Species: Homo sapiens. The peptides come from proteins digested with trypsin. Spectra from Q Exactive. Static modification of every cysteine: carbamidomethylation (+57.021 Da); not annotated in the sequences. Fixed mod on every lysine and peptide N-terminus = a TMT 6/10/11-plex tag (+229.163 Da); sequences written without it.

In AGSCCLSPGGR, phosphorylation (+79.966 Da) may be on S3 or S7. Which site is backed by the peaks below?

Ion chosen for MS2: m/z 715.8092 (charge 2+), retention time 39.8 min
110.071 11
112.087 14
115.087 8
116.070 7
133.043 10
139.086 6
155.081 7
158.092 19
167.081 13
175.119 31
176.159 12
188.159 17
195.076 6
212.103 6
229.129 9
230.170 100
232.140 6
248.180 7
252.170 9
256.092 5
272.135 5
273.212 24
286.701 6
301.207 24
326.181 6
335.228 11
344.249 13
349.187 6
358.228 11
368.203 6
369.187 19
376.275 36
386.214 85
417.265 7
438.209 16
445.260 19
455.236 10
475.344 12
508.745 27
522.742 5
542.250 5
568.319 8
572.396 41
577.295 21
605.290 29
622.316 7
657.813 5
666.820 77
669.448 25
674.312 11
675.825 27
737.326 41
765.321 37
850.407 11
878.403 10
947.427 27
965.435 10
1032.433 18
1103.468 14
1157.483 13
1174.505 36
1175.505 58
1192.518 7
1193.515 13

Judged by b3 at 445.260, b4 at 605.290 and b5 at 765.321, the fit is to S7 and not to S3. The modification is assigned to S7: AGSCCLS(ph)PGGR.

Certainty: very high, 99%
Fragment ions: y1 = 175.119 | y2 = 232.140 | y4 = 386.214 | b1 = 301.207 | b2 = 358.228 | b3 = 445.260 | b4 = 605.290 | b5 = 765.321 | b6 = 878.403 | y1-NH3 = 158.092 | y3-NH3 = 272.135 | y4-H2O = 368.203 | y4-NH3 = 369.187 | y5-H3PO4 = 455.236 | y6-H3PO4 = 568.319 | y10-H3PO4 = 1032.433 | b7-H3PO4 = 947.427 | a1 = 273.212 | a3 = 417.265 | a4 = 577.295 | a5 = 737.326 | a6 = 850.407 | p-H3PO4^2 = 666.820 | PGG internal = 212.103 | imm R-NH3 = 112.087 | imm C(cam) = 133.043 | cleaved tag = 230.170